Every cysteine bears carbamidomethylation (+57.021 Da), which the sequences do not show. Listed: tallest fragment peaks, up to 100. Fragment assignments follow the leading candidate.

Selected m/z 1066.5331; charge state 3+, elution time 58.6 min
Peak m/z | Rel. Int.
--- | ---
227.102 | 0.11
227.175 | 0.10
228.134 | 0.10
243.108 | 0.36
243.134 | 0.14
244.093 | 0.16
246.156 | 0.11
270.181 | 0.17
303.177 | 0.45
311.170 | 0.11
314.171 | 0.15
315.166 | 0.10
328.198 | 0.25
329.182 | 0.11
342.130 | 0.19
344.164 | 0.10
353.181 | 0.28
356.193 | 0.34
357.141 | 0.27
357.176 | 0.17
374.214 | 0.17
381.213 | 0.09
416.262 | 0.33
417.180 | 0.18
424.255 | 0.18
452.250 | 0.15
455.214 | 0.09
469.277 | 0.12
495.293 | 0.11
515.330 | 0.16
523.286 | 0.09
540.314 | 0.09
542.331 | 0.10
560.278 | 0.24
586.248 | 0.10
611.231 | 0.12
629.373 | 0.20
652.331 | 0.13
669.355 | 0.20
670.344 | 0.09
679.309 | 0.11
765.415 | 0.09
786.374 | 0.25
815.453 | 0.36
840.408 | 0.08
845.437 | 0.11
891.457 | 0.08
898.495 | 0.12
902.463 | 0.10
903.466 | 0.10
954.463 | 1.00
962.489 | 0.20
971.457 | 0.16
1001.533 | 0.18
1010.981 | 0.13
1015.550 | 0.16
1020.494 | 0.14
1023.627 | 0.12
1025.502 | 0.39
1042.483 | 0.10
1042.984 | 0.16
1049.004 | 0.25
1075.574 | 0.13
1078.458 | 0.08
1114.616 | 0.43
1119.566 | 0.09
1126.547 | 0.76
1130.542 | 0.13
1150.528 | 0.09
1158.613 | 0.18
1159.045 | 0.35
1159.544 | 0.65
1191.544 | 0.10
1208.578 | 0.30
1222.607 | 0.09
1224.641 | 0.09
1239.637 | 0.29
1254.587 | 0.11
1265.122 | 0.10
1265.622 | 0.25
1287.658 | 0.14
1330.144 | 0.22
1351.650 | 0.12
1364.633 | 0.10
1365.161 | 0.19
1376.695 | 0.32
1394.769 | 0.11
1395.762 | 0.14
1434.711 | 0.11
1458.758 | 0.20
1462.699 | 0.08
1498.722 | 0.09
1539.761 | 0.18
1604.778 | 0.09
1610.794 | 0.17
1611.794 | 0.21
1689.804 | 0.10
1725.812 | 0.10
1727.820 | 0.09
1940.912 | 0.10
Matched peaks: 246.156 (y2), 374.214 (y4), 560.278 (y6), 786.374 (y8), 954.463 (y10), 1025.502 (y11), 1126.547 (y12), 1239.637 (y13), 1376.695 (y14), 1539.761 (y15), 1610.794 (y16), 1725.812 (y17), 1940.912 (y19), 1020.494 (y20^2), 1049.004 (y21^2), 1130.542 (y22^2), 1159.045 (y23^2), 1208.578 (y24^2), 1265.122 (y25^2), 1365.161 (y27^2), 243.108 (b3), 356.193 (b4), 469.277 (b5), 540.314 (b6), 669.355 (b7), 1158.613 (b12), 1222.607 (y13-NH3), 1150.528 (y23-NH3^2), 452.250 (b5-NH3), 523.286 (b6-NH3), 652.331 (b7-NH3), 765.415 (b8-NH3), 328.198 (a4), 227.102 (int PE), 227.175 (int IL), 228.134 (int NI), 243.134 (int EI), 244.093 (int GEG), 270.181 (int IVG), 314.171 (int LAE), 315.166 (int VTN), 1159.544 (y23^2 M+1), 1265.622 (y25^2 M+1), 1611.794 (y16 M+1)
Rank 1: GANILAEIVGYGVTNDAYHITAPAPEGEGAAR 0.99
Modified residues: none
Chemical formula: C140H217N39O47
Calculated mass: 3196.5789 Da
Precursor error: -0.4 ppm
Explained intensity: 54%
Protein: 3-oxoacyl-[acyl-carrier-protein] synthase 2 (Cthe_0932, A3DDY7)
Species: Acetivibrio thermocellus
Neutral mass: 3196.577 Da

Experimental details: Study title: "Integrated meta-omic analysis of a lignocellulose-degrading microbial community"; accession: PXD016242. Recorded for this sample: organism: SEM1b microbial consortium (Ruminiclostridium thermocellum, Coprothermobacter proteolyticus, Methanothermobacter thermautotrophicus and others); material: cells from culture; medium: spruce cellulose medium; time: 23 h. Proteins were subjected to digestion with trypsin. Note that the data were acquired on Q Exactive with HCD fragmentation.